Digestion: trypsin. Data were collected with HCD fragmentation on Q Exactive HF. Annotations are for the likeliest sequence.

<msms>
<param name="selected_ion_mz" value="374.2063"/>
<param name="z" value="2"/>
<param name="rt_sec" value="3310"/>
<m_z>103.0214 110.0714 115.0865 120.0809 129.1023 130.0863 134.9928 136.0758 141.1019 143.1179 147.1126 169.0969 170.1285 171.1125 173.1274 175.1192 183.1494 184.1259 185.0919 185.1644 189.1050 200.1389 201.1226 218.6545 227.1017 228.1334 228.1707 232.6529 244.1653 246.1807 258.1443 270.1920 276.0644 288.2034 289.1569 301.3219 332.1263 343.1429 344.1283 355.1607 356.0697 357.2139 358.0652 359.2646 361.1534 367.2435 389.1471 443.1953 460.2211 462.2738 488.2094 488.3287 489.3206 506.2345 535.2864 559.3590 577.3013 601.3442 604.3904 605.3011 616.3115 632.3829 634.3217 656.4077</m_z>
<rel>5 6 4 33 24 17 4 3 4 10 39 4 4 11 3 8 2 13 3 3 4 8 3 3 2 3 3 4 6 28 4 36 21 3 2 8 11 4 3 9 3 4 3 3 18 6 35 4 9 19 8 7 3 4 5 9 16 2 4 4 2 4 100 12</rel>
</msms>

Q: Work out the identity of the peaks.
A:
147.1126 → y1 +K
462.2738 → y4 +AML
577.3013 → y5 +D
289.1569 → y5++
634.3217 → y6 +G
171.1125 → b2 +LG
129.1023 → y1-H2O
130.0863 → y1-NH3
616.3115 → y6-H2O
143.1179 → a2
258.1443 → a3

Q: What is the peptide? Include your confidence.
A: LGDAMLK [near certain, 98%]

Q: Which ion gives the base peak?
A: The ion observed at m/z 634.3217 is y6. It represents the last 6 residues (GDAMLK), charge 1+.

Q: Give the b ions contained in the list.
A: b2.

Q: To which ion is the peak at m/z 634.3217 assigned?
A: Peak at m/z 634.3217, assigned y6: the last 6 residues (GDAMLK), charge 1+.

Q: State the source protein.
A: F-box only protein 40 (Fbxo40, P62932), residues 364 to 370.